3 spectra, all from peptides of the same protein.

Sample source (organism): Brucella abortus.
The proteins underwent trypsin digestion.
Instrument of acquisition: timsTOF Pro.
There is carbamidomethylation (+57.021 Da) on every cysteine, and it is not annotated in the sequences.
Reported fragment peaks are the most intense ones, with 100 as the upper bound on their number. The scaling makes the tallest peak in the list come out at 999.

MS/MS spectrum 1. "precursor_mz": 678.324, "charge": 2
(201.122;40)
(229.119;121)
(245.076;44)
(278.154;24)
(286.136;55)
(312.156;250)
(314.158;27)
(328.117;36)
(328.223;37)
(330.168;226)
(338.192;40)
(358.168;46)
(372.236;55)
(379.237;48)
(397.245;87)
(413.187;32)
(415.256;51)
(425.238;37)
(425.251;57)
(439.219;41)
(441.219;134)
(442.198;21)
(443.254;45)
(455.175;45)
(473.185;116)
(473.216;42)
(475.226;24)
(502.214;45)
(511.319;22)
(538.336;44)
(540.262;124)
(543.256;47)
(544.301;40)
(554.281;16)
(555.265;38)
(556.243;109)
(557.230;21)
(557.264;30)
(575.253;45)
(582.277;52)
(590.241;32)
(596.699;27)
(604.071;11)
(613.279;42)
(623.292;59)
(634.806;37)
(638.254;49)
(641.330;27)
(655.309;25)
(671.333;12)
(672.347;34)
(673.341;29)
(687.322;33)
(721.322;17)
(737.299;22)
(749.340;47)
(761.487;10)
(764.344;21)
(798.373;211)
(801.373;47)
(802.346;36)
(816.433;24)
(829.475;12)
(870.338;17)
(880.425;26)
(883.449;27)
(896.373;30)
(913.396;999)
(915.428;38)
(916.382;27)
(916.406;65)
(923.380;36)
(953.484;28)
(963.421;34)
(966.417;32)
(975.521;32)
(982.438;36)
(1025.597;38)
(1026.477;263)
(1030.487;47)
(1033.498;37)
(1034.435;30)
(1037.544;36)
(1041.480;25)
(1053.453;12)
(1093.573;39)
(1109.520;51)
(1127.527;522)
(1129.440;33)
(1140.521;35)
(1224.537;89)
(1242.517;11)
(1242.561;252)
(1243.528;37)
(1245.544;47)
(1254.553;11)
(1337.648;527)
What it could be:
  IDTLDELDYMK | firm
Matched peaks:
a2: 201.122
b2: 229.119
internal DE: 245.076
y2: 278.154
b3-H2O: 312.156
b3: 330.168
a4: 415.256
b4-H2O: 425.238
y3: 441.219
b4: 443.254
b5-H2O: 540.262
y9-H2O++: 555.265
y4: 556.243
b6: 687.322
y6: 798.373
y7-NH3: 896.373
y7: 913.396
b8: 915.428
y8: 1026.477
y9-H2O: 1109.520
y9: 1127.527
y10-H2O: 1224.537
y10: 1242.561

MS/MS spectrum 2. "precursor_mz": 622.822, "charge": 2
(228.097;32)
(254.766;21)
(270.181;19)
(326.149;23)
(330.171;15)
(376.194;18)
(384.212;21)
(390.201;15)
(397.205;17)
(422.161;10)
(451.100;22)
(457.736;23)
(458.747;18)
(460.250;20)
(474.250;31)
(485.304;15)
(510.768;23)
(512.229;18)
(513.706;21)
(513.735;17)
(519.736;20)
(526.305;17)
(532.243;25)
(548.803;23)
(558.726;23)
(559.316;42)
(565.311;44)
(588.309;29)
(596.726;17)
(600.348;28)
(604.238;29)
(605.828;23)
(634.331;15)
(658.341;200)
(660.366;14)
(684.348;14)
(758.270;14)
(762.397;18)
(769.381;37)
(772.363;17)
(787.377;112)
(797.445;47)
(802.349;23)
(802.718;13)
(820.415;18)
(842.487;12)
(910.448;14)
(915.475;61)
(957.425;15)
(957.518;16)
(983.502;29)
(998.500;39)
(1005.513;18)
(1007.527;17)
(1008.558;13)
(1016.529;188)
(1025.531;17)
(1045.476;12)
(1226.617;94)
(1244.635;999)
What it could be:
  DLTKEPLGEDK | firm
Matched peaks:
b3: 330.171
y10++: 565.311
y6: 658.341
b6: 684.348
y7-H2O: 769.381
y7: 787.377
b7: 797.445
y8: 915.475
b9: 983.502
y9-H2O: 998.500
y9: 1016.529
prec: 1244.635

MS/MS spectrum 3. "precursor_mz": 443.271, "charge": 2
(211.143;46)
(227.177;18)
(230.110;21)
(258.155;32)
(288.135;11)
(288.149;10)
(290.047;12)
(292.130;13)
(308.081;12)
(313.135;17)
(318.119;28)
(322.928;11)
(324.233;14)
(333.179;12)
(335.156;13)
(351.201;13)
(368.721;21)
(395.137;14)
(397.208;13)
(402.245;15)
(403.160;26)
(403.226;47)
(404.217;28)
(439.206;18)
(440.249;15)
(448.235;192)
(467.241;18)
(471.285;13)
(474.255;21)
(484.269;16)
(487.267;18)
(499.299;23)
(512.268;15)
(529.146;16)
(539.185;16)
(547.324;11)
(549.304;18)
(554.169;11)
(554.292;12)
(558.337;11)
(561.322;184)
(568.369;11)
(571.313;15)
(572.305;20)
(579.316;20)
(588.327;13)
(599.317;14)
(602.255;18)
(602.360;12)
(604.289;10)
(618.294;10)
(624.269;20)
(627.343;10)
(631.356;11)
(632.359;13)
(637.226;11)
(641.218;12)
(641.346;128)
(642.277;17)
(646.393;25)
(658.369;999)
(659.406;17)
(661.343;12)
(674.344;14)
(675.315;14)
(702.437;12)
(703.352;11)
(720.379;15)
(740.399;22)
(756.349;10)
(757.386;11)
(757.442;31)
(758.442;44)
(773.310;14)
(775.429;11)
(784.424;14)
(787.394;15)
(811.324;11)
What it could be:
  KVPLICR | firm
Matched peaks:
b2-NH3: 211.143
internal LI: 227.177
y2-NH3: 318.119
y2: 335.156
y3: 448.235
y4: 561.322
y5-NH3: 641.346
y5: 658.369
y6-NH3: 740.399
y6: 757.442

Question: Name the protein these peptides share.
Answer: Aconitate hydratase (acnA, Q57FS8).

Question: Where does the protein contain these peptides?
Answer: DLTKEPLGEDK (568-578), KVPLICR (864-870), IDTLDELDYMK (871-881).

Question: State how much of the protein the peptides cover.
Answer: The peptides cover 29 of the 895 residues, i.e. 3%.